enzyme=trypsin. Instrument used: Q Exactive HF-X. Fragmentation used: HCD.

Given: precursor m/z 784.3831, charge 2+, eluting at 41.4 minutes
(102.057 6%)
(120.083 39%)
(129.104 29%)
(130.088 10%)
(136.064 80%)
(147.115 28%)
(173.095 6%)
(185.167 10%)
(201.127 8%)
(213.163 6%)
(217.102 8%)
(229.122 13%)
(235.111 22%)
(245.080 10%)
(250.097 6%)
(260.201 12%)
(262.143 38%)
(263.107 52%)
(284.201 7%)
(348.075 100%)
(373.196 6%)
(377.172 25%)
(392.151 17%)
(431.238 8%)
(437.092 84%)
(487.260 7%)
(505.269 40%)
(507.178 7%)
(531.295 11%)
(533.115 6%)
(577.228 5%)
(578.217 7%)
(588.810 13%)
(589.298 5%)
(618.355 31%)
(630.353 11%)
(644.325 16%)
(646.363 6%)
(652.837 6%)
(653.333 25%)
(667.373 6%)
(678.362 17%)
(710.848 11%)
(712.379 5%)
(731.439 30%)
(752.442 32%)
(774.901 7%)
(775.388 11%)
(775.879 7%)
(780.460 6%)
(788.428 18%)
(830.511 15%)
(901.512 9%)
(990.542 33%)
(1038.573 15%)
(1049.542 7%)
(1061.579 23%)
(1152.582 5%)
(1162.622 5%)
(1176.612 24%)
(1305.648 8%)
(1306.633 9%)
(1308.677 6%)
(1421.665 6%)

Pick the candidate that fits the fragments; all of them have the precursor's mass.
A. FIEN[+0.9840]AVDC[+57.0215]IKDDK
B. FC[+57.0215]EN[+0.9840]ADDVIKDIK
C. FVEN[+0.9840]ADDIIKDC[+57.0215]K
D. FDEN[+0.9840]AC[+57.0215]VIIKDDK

Answer: D

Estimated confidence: 99%
Fragment matches:
m/z 102.06: imm E
m/z 120.08: imm F
m/z 129.10: y1-H2O
m/z 130.09: y1-NH3
m/z 147.12: y1
m/z 185.17: internal-VI-CO
m/z 213.16: internal-VI
m/z 235.11: a2
m/z 245.08: internal-DE
m/z 262.14: y2
m/z 263.11: b2
m/z 373.20: internal-C[+57.0215]VI
m/z 377.17: y3
m/z 392.15: b3
m/z 487.26: y4-H2O
m/z 505.27: y4
m/z 507.18: b4
m/z 531.30: y9^2
m/z 578.22: b5
m/z 588.81: y10^2
m/z 618.36: y5
m/z 644.33: y11-H2O^2
m/z 653.33: y11^2
m/z 710.85: y12^2
m/z 731.44: y6
m/z 830.51: y7
m/z 990.54: y8
m/z 1061.58: y9
m/z 1176.61: y10
m/z 1305.65: y11